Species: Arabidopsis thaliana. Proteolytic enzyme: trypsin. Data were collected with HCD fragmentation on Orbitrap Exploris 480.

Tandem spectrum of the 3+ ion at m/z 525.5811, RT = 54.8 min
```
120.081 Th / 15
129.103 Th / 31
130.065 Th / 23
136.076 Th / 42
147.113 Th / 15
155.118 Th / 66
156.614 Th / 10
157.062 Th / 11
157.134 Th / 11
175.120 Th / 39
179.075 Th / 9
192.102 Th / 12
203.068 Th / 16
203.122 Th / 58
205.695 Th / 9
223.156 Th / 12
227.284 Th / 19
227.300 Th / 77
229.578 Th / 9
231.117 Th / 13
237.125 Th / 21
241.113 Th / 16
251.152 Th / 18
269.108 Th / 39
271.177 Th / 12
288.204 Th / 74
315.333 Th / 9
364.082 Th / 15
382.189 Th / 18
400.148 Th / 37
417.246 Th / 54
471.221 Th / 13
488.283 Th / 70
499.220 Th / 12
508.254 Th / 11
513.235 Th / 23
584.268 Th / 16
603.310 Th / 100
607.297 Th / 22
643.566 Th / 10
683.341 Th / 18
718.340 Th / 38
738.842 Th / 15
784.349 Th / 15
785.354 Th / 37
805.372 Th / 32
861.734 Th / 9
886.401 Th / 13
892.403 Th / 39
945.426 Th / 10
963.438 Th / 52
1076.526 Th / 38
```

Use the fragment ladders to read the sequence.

For precursor m/z 525.5811 and charge 3+: neutral mass 1573.721 Da.

The y ions, taken from the C-terminus, build up from water plus a proton (19.018):
y1 175.120: +156.102 = R
y2 288.204: +113.084 = L/I
y3 417.246: +129.042 = E
y4 488.283: +71.037 = A
y5 603.310: +115.027 = D
y6 718.340: +115.030 = D
y7 805.372: +87.032 = S
y8 892.403: +87.031 = S
y9 963.438: +71.035 = A
y10 1076.526: +113.088 = L/I
MH+ exceeds the last y ion by 498.20, corresponding to an open gap

b series, N-terminal end first, starting from the mass of a proton (1.007):
b2 231.117: +230.110 = possibly E + T, or M + V
b4 499.220: +268.103 = possibly H + M
b6 683.341: +184.121 = possibly A + L/I

So far the sequence reads [230.110][268.103]LASSDDAELR, with masses in place of the unread parts. Each L may be isoleucine.

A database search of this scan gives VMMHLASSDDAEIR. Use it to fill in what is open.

VM accounts for the 230.110 gap (calc. 230.109).
MH accounts for the 268.103 gap (calc. 268.099).
Whole peptide: calculated 1573.723 Da, measured 1573.721.

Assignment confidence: 99%
Peak assignments: 603.310 = y5, 288.204 = y2, 488.283 = y4, 203.122 = a2, 417.246 = y3, 963.438 = y9, 892.403 = y8, 269.108 = int(MH), 175.120 = y1, 718.340 = y6, 1076.526 = y10, 400.148 = int(MMH), 805.372 = y7, 513.235 = int(MMHL), 607.297 = y11++, 382.189 = int(MHL), 251.152 = int(HL), 683.341 = b6, 241.113 = int(MH-CO), 203.068 = int(SD), 231.117 = b2, 471.221 = a4, 271.177 = y2-NH3, 223.156 = int(HL-CO), 499.220 = b4, 945.426 = y9-H2O